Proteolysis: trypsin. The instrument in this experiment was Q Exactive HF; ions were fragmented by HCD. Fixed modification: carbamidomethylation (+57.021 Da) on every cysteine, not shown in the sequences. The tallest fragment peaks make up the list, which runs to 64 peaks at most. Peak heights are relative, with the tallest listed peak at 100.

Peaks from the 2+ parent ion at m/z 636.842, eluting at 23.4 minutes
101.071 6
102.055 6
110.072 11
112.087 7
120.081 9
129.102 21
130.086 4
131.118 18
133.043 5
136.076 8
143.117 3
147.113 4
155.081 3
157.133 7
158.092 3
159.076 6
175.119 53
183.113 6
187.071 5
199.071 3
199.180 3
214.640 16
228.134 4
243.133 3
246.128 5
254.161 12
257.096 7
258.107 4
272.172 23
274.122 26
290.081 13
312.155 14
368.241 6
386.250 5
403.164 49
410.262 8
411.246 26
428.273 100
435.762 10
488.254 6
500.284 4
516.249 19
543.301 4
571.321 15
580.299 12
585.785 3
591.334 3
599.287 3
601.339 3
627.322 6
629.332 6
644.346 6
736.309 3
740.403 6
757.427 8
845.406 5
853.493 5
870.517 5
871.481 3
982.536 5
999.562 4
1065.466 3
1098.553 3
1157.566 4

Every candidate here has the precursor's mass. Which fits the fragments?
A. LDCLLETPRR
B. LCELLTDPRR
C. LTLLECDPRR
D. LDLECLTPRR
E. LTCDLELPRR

Candidate B. A count of matched b and y ions gives 5 for A, 16 for B, 6 for C, 5 for D and 5 for E.

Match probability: 99%
Ion assignments:
* 175.119 = y1 +R
* 428.273 = y3 +PR
* 543.301 = y4 +D
* 644.346 = y5 +T
* 757.427 = y6 +L
* 870.517 = y7 +L
* 435.762 = y7^2+
* 999.562 = y8 +E
* 500.284 = y8^2+
* 580.299 = y9^2+ +C
* 274.122 = b2 +LC
* 403.164 = b3 +E
* 516.249 = b4 +L
* 629.332 = b5 +L
* 845.406 = b7 +TD
* 1098.553 = b9 +PR
* 158.092 = y1-17
* 410.262 = y3-18
* 411.246 = y3-17
* 627.322 = y5-17
* 740.403 = y6-17
* 853.493 = y7-17
* 982.536 = y8-17
* 246.128 = a2
* 488.254 = a4
* 601.339 = a5
* 243.133 = int. EL
* 254.161 = int. PR
* 290.081 = int. CE
* 102.055 = immonium E
* 112.087 = immonium R-17
* 133.043 = immonium C(cam)